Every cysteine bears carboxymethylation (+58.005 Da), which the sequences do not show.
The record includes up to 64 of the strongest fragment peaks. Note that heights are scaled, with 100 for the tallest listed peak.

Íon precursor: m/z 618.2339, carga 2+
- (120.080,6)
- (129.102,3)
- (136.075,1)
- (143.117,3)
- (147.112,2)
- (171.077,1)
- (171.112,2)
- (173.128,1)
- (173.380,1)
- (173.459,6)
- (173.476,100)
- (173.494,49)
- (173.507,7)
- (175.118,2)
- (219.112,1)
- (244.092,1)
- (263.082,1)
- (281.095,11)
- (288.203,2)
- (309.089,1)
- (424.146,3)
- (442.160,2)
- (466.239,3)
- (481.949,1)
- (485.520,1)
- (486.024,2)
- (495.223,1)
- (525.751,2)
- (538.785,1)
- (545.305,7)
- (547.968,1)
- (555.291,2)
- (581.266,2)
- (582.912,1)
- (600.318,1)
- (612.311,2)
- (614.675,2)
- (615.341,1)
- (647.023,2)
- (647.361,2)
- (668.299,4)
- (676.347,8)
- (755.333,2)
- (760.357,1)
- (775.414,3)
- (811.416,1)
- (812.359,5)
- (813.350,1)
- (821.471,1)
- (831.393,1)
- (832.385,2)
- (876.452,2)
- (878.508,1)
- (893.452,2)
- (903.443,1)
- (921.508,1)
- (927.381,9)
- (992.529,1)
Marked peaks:
* 175.118 = y1
* 466.239 = y4
* 581.266 = y5
* 668.299 = y6
* 755.333 = y7
* 812.359 = y8
* 927.381 = y9
* 309.089 = b2
* 281.095 = a2
* 120.080 = imm F
Best match: CFDGSSDGFSR
How sure: secure
Explained intensity: 15%
Backbone bonds with an ion: 7 of 10
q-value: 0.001
Precursor neutral mass: 1234.453 Da

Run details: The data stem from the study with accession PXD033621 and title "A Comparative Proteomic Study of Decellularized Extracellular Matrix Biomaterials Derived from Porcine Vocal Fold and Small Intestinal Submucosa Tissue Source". Organism of origin: Sus scrofa. Sample details: material: vocal fold; treatment: decellularized. The protease here was trypsin. Tandem mass spectra were obtained on Orbitrap Fusion.